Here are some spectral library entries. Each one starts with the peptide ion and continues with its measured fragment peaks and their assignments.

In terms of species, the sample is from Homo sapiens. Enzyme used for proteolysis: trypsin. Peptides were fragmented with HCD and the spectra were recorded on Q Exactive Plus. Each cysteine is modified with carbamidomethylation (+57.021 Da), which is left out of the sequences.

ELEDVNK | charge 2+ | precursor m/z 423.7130
100.076|6
102.055|55 a1
110.071|18
112.087|11
114.092|7
115.087|9
116.071|11
120.081|24
129.066|13
129.102|78 y1-H2O
130.087|21 y1-NH3
136.076|15
141.066|10
141.102|7
143.082|7
147.113|42 y1
155.081|10
157.134|6
158.092|10
173.092|14
175.119|40
183.113|8
185.129|6
187.107|8
187.144|7
197.129|100
199.071|5
199.108|5
200.139|9
201.087|13
201.123|79
209.091|5
215.139|47 a2
216.136|10
225.123|18 b2-H2O
226.118|29
226.155|7
227.066|8
229.118|42
230.116|5
234.145|40
241.081|6
243.133|11 b2
244.129|23 y2-NH3
244.166|5
245.077|17
258.145|6
259.093|9
261.156|43 y2
269.124|7
269.858|7
296.160|10
298.140|5
304.161|21
305.183|28
314.171|8
327.881|6
333.174|5
341.184|5
343.197|6 y3-NH3
344.147|5 internal EDV
345.857|7
348.844|5
354.166|17 b3-H2O
358.160|6
360.224|18 y3
360.717|6
363.830|78
372.179|5 b3
374.716|5
376.219|39
401.167|8
401.227|9
405.185|13
408.235|5
413.213|8
414.207|8
433.205|9
435.739|11
449.736|9
451.259|43
465.257|56
475.251|25 y4
489.305|22
506.283|6
514.257|11
534.255|8
542.258|10
548.231|11
586.282|17
600.335|12
603.309|9
604.294|26 y5
618.346|32
643.301|9
646.341|6
671.300|8
729.382|11
731.423|9
747.390|35
Confidence in the match: 99%

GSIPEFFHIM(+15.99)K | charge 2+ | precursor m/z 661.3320
101.071|23
102.055|10 imm E
110.072|55 imm H
115.087|7
120.081|100 imm F
127.050|6 b2-H2O
129.066|8
129.102|68 y1-H2O
130.065|14
130.086|30 y1-NH3
131.118|9
136.076|67
141.102|9
143.118|8
145.061|8 b2
145.097|14
147.113|45 y1
155.082|7
157.134|7
158.092|8
159.092|26
169.097|9
169.134|11
173.092|14
173.128|38
175.119|29
183.113|6
183.150|13
185.165|11
187.144|11
197.129|7
199.108|57
199.180|11
200.139|6
201.123|14
207.113|8
211.144|8
212.104|12
212.139|13
213.160|6
215.139|7
219.116|19
219.149|10
223.156|14
226.154|7
227.102|63
228.134|7
230.114|12
230.150|11 a3
231.114|7
235.144|6
240.134|31 b3-H2O
244.165|30
249.123|10
251.150|20
258.145|6 b3
276.134|7
277.119|8 y2-NH3
283.143|11
285.136|6
294.148|28 y2
311.171|6
343.234|9 y3-CH4SO
374.170|18 internal PEF
398.217|11 internal FHI
407.232|16 y3
432.203|21 internal FFH
480.292|18 y4-CH4SO
493.247|9
500.766|34 y8-CH4SO²⁺
521.241|11 internal PEFF
532.766|51 y8²⁺
539.338|23
544.288|31 y4
627.362|14 y5-CH4SO
630.297|25
658.298|59 internal PEFFH
674.328|8 y5-NH3
691.358|19 y5
692.337|8
743.386|21
744.405|9
757.361|6
771.383|50 internal PEFFHI
774.433|40 y6-CH4SO
818.474|8
838.426|43 y6
845.419|8
854.414|11
885.461|7
903.464|17
918.411|9
936.424|7
967.472|24 y7
968.462|9
1000.524|61 y8-CH4SO
1002.510|7
1049.490|8
1064.524|48 y8
1077.681|14
Confidence in the match: 99%

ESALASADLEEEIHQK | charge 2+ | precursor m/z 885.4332
102.056|8 a1
110.072|16 imm H
129.102|19 y1-H2O
130.086|9 y1-NH3
132.102|5
147.113|16 y1
157.133|12 internal AL-CO
159.076|13 internal SA
175.118|12
181.060|6
185.128|22 internal AL
199.071|23 b2-H2O
200.139|5
201.087|7
201.123|6
217.081|13 b2
224.103|31
232.140|12
242.114|5
243.133|7 internal LE
252.097|12
254.149|8 internal SAL-H2O
256.166|5 internal ALA
257.161|9 y2-H2O
258.144|20 y2-NH3
266.124|23 internal HQ
270.108|87 b3-H2O
272.159|20 internal SAL
274.101|5 internal SAD
275.171|20 y2
288.087|6
288.118|100 b3
314.134|13
314.169|5
325.188|14
331.053|8
341.146|14
343.198|9 internal SALA
345.142|6 internal ASAD
348.081|6
355.198|28
359.155|10
373.209|21 a4
376.073|11
383.193|33 b4-H2O
394.216|6
401.202|25 b4
410.166|10
412.230|80 y3
427.218|6
428.176|9
430.230|12
433.094|6
444.243|10 a5
454.229|17 b5-H2O
458.221|5
472.241|9 b5
523.250|8
525.315|29 y4
541.261|11 b6-H2O
638.274|6
649.811|6 y11²⁺
654.357|18 y5
676.329|5 y12-H2O²⁺
685.340|6
724.364|8
737.357|14
751.358|5
765.392|10 y6-H2O
766.352|5
774.311|5
783.396|25 y6
799.401|7
845.353|7
866.390|9
887.396|6
893.482|6
912.441|30 y7
958.429|6
994.444|7
1024.449|9
1025.528|33 y8
1095.543|13
1096.531|9
1123.527|5 y9-NH3
1140.555|47 y9
1152.518|13
1208.613|6
1211.586|35 y10
1223.535|7
1224.558|5
1263.572|5
1281.584|6 y11-NH3
1298.621|81 y11
1351.642|6 y12-H2O
1352.634|7 y12-NH3
1369.658|64 y12
1394.691|5
1482.726|6
1483.732|7
Confidence in the match: 99%

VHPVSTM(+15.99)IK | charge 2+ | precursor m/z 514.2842
100.076|1
102.055|6
110.064|2
110.072|43 imm H
112.087|1
115.086|2
120.081|1
129.066|1
129.102|10 y1-H2O
130.086|4 y1-NH3
136.076|4
138.066|4
147.113|8 y1
149.360|1
164.118|12
166.061|83
166.082|1
167.081|1
169.134|9
172.108|2
175.119|5
176.119|3
183.099|1
183.113|6
185.092|2
192.113|2
193.145|2
197.129|5
201.123|2
203.066|1
209.140|31 a2
211.108|2
213.087|2
220.086|2
220.108|52
223.155|2
226.156|1
227.066|2
234.123|3
235.120|3
237.135|100 b2
241.082|2
244.165|2
245.077|2
246.157|1
249.091|2
251.151|7
254.114|2
260.197|3 y2
263.113|2
284.161|3 internal PVS
298.141|1
301.188|1
310.177|1
319.653|1
336.122|3 internal STM(+15.99)
338.185|1
343.238|5
349.190|1
356.108|2
357.215|1
367.197|3
385.208|4 internal PVST
396.219|4 y7²⁺
401.241|2
407.232|6 y3
423.744|2
424.220|2
433.257|1 b4
444.282|3 y4-CH4SO
450.235|5
455.744|3 y8-H2O²⁺
464.749|2 y8²⁺
468.245|10
472.253|2
508.280|4 y4
531.313|11 y5-CH4SO
532.244|7 internal PVSTM(+15.99)
553.333|1
563.320|2
581.326|4
595.312|12 y5
617.327|2
630.381|3 y6-CH4SO
645.326|4 internal PVSTM(+15.99)I
646.338|2
683.406|1
694.377|4 y6
699.296|1
699.406|3
709.423|3
713.417|4
714.433|1
727.435|77 y7-CH4SO
773.425|2 y7-H2O
776.392|1
777.417|2
791.433|49 y7
791.581|2
814.343|2
Confidence in the match: 99%

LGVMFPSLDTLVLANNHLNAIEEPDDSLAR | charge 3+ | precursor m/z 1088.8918
104.053|22 imm M
120.081|25 imm F
129.102|10
136.076|8
147.113|9
159.076|8
171.112|20 b2
175.119|39 y1
185.092|14
225.160|21
230.114|9
243.115|9
251.121|21
261.160|10
270.181|100 b3
273.159|10
274.188|8
279.116|19
280.164|10
288.138|40 internal GVM
312.154|8
318.180|23
325.222|20
333.162|10
356.199|9
372.227|34
389.255|22
401.218|20 b4
413.202|34 internal PSLD
417.249|18
424.257|8
428.177|19
435.205|16 internal GVMF
446.187|18
446.273|52 y4
449.222|18
472.293|9
496.238|12
503.267|13
520.294|27 a5
541.258|13
548.286|10 b5
559.271|12
561.298|32 y5
605.305|33
609.327|12
627.334|15 b6-H2O
655.354|10
708.390|10
719.343|24
726.397|13
749.417|9
773.379|63 y7
818.405|14
882.412|26
902.427|28 y8
904.428|9 y16²⁺
920.414|8
947.455|20
948.517|8
988.481|9
996.989|14
1011.440|30
1031.460|27 y9
1046.523|31
1090.550|17
1103.546|8
1110.520|36
1144.545|27 y10
1148.627|14
1153.083|14 y21²⁺
1159.590|12
1210.597|11 y22²⁺
1215.566|14 y11
1223.614|26
1275.669|12
1329.627|30 y12
1349.738|8
1350.657|18 y25-NH3²⁺
1351.195|22
1359.198|38 y25²⁺
1359.694|78 y25²⁺ iso1
1386.659|19
1409.680|18
1432.706|13 y26²⁺
1442.681|15
1473.679|18
1556.750|18
1579.751|13 y14
1620.741|19
1694.821|9
1735.890|9
1807.823|13 y16
1878.843|13
1879.882|14
1944.985|8
1991.948|14 y18
1992.914|10
1993.943|8
2093.005|10
Confidence in the match: 99%